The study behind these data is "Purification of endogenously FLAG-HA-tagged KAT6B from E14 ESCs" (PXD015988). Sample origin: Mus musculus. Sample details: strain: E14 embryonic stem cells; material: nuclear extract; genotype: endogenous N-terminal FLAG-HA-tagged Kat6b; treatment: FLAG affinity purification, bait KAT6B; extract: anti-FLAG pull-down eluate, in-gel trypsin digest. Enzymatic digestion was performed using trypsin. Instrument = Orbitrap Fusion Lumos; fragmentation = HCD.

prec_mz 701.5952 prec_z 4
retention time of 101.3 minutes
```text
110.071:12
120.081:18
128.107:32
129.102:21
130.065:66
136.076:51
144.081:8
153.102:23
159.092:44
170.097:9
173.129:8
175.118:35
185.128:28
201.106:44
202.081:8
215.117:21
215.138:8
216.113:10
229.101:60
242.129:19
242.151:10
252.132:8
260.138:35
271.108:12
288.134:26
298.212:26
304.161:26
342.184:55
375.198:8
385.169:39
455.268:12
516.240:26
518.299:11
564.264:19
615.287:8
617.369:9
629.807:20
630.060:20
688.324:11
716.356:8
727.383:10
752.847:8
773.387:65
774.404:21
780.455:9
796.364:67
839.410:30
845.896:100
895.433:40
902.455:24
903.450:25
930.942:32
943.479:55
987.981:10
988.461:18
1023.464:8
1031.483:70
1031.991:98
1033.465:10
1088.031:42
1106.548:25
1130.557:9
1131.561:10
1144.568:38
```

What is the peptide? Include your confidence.
WTPMLISNAVVSEEEREAEKEAER
Confidence: 99%
Other contenders: none found

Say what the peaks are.
159.092 = Imm-W, 175.118 = y1, 201.106 = internal-PM-CO, 202.081 = internal-SN, 229.101 = internal-PM, 260.138 = a2, 288.134 = b2, 304.161 = y2, 342.184 = internal-PML, 375.198 = y3, 455.268 = internal-PMLI, 564.264 = y14^3+, 615.287 = y10-NH3^2+, 629.807 = y22^4+, 630.060 = y22^4+ M+1, 688.324 = y11^2+, 752.847 = y12^2+, 796.364 = y13^2+, 839.410 = y22^3+, 845.896 = y14^2+, 895.433 = y15^2+, 930.942 = y16^2+, 943.479 = b8, 987.981 = y17^2+, 1031.483 = y18^2+, 1031.991 = y18^2+ M+1, 1088.031 = y19^2+, 1144.568 = y20^2+
Probable second peptide in the scan: LALYGLGSIPDER (2+), giving 185.128 = b2, 298.212 = b3, 516.240 = y4, 518.299 = b5, 716.356 = y6, 1106.548 = y10